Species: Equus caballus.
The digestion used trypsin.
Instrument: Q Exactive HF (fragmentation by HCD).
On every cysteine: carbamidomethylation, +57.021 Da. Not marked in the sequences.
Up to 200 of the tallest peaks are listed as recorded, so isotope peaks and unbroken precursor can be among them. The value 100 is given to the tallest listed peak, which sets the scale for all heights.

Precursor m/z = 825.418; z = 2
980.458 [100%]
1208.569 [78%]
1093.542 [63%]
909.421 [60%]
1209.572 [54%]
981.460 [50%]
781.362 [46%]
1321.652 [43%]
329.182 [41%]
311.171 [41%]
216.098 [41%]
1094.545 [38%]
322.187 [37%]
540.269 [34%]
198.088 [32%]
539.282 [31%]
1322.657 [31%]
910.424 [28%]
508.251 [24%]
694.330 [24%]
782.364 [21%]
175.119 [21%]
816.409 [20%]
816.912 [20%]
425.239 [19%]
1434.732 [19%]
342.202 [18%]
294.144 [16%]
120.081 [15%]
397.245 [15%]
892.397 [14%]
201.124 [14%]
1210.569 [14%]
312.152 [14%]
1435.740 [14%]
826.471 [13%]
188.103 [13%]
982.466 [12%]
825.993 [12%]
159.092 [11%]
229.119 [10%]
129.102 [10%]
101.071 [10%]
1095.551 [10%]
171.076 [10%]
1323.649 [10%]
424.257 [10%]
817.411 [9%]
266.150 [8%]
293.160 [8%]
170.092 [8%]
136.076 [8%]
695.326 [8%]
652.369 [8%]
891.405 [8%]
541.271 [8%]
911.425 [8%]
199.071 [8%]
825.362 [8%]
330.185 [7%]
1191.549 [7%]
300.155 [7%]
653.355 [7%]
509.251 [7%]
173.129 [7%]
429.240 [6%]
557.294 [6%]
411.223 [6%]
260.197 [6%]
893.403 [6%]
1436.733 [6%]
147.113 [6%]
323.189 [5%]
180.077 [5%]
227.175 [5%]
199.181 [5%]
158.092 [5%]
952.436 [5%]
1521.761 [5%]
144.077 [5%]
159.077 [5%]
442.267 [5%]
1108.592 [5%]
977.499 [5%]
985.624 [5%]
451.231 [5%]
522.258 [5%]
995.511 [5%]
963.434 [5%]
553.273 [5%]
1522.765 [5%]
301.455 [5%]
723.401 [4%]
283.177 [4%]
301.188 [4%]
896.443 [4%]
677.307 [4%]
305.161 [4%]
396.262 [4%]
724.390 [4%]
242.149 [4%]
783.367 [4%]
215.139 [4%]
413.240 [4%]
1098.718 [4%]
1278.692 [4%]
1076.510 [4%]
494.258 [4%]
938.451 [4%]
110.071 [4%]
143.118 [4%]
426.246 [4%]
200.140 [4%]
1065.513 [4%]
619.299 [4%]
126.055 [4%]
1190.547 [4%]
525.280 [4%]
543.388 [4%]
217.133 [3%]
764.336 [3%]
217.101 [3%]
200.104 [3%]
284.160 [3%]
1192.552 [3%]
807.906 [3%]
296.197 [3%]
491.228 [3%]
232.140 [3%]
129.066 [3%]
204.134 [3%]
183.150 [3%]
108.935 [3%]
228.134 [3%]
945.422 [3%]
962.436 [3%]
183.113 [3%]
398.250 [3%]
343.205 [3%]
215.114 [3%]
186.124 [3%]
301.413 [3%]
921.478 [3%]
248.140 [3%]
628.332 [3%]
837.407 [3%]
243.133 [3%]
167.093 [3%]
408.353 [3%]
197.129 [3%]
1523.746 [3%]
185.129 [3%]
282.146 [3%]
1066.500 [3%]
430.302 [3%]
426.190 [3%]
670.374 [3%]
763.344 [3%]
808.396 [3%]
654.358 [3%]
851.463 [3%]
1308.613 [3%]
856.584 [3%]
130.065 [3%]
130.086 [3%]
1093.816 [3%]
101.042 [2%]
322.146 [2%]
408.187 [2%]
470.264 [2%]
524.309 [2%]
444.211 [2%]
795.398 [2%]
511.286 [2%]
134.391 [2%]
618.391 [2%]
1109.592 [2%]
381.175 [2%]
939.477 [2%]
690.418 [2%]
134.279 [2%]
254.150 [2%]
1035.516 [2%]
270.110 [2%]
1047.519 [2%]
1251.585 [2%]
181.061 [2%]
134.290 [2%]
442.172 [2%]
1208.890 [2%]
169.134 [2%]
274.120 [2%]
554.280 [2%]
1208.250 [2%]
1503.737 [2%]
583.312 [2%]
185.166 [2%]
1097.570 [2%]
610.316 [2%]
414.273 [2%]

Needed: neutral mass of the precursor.
It is 1648.821 Da, since (m/z − 1.00728) × 2 gives that value.

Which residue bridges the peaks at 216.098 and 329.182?
The step is 113.084; leucine or isoleucine (L/I) has residue mass 113.084 and matches it.

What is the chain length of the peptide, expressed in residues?
14 residues.

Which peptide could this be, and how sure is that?
QSLLDLAQSWGEFR
Confidence: 0.99
Close rivals: none close

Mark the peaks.
101.071 -> a(1)+, 120.081 -> immonium F, 158.092 -> y(1)-NH3+, 159.092 -> immonium W, 173.129 -> internal SL-CO, 175.119 -> y(1)+, 183.113 -> internal SL-H2O, 185.129 -> internal LA, 188.103 -> a(2)+, 198.088 -> b(2)-H2O+, 199.071 -> b(2)-NH3+, 199.181 -> internal LL-CO, 200.104 -> internal AQ, 201.124 -> internal SL, 216.098 -> b(2)+, 217.101 -> b(2)+ isotope, 227.175 -> internal LL, 229.119 -> internal LD, 274.120 -> internal SW, 300.155 -> internal DLA, 301.188 -> a(3)+, 305.161 -> y(2)-NH3+, 311.171 -> b(3)-H2O+, 312.152 -> b(3)-NH3+, 322.187 -> y(2)+, 323.189 -> y(2)+ isotope, 329.182 -> b(3)+, 330.185 -> b(3)+ isotope, 342.202 -> internal LLD, 343.205 -> internal LLD isotope, 413.240 -> internal LDLA, 414.273 -> a(4)+, 424.257 -> b(4)-H2O+, 425.239 -> b(4)-NH3+, 426.246 -> b(4)-NH3+ isotope, 442.267 -> b(4)+, 451.231 -> y(3)+, 491.228 -> y(4)-NH3+, 508.251 -> y(4)+, 509.251 -> y(4)+ isotope, 539.282 -> b(5)-H2O+, 540.269 -> b(5)-NH3+, 541.271 -> b(5)-NH3+ isotope, 557.294 -> b(5)+, 652.369 -> b(6)-H2O+, 653.355 -> b(6)-NH3+, 654.358 -> b(6)-NH3+ isotope, 670.374 -> b(6)+, 677.307 -> y(5)-NH3+, 694.330 -> y(5)+, 723.401 -> b(7)-H2O+, 724.390 -> b(7)-NH3+, 764.336 -> y(6)-NH3+, 781.362 -> y(6)+, 782.364 -> y(6)+ isotope, 783.367 -> y(6)+ 2nd isotope, 816.409 -> prec-H2O++, 816.912 -> prec-H2O++ isotope, 817.411 -> prec-H2O++ 2nd isotope, 851.463 -> b(8)-H2O+, 891.405 -> y(7)-H2O+, 892.397 -> y(7)-NH3+, 893.403 -> y(7)-NH3+ isotope, 909.421 -> y(7)+, 910.424 -> y(7)+ isotope, 911.425 -> y(7)+ 2nd isotope, 939.477 -> b(9)-NH3+, 963.434 -> y(8)-NH3+, 980.458 -> y(8)+, 981.460 -> y(8)+ isotope, 982.466 -> y(8)+ 2nd isotope, 1076.510 -> y(9)-NH3+, 1093.542 -> y(9)+, 1094.545 -> y(9)+ isotope, 1095.551 -> y(9)+ 2nd isotope, 1190.547 -> y(10)-H2O+, 1191.549 -> y(10)-NH3+, 1192.552 -> y(10)-NH3+ isotope, 1208.569 -> y(10)+, 1209.572 -> y(10)+ isotope, 1210.569 -> y(10)+ 2nd isotope, 1321.652 -> y(11)+, 1322.657 -> y(11)+ isotope, 1434.732 -> y(12)+, 1435.740 -> y(12)+ isotope, 1436.733 -> y(12)+ 2nd isotope, 1521.761 -> y(13)+, 1522.765 -> y(13)+ isotope
Further peaks fit a co-eluting peptide: SALSGHLETVILGLLK (2+, m/z 825.99): 147.113 -> y(1)+, 159.077 -> b(2)+, 260.197 -> y(2)+, 430.302 -> y(4)+, 543.388 -> y(5)+, 553.273 -> b(6)+, 795.398 -> b(8)+, 856.584 -> y(8)+, 896.443 -> b(9)+, 985.624 -> y(9)+, 995.511 -> b(10)+, 1098.718 -> y(10)+, 1108.592 -> b(11)+